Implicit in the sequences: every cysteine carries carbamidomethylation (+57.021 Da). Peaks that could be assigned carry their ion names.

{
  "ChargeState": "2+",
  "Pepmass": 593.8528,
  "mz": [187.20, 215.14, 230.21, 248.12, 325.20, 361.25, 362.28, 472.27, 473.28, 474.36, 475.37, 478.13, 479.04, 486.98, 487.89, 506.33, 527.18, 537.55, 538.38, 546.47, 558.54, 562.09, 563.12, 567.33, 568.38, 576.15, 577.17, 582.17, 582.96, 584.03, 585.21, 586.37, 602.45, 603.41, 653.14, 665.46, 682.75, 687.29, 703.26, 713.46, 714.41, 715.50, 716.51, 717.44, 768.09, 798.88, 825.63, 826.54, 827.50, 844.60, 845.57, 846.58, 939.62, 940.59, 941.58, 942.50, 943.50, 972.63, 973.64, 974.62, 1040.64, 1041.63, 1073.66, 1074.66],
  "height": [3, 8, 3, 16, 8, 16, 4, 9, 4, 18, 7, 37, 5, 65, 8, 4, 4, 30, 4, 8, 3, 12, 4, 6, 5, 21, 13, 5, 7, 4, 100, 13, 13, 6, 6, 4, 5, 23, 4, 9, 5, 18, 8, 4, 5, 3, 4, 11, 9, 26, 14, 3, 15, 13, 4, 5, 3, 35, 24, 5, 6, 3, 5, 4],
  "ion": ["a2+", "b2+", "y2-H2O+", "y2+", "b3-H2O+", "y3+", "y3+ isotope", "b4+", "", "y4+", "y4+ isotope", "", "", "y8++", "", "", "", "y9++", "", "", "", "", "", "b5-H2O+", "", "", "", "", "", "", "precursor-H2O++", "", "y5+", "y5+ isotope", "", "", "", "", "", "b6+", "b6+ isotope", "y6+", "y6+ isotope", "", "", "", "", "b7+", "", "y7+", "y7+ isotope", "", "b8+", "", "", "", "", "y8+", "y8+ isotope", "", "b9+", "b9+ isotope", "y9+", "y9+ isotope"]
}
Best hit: ITQELQILTK
Match probability: 99%
Other possibilities: none
Molecular formula: C53H95N13O17 | Calculated monoisotopic mass: 1185.6969 Da | Intensity explained: 66% | Backbone bonds with an ion: 9 of 9 | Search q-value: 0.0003 | From protein: Microtubule nucleation factor SSNA1 (SSNA1, Q9XF62) | Precursor neutral mass: 1185.691 Da

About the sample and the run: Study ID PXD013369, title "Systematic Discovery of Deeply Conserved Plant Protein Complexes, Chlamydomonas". The biological material was derived from Chlamydomonas reinhardtii. The enzyme used for digestion was trypsin. Fragment masses are of low resolution, good to about 0.5 m/z.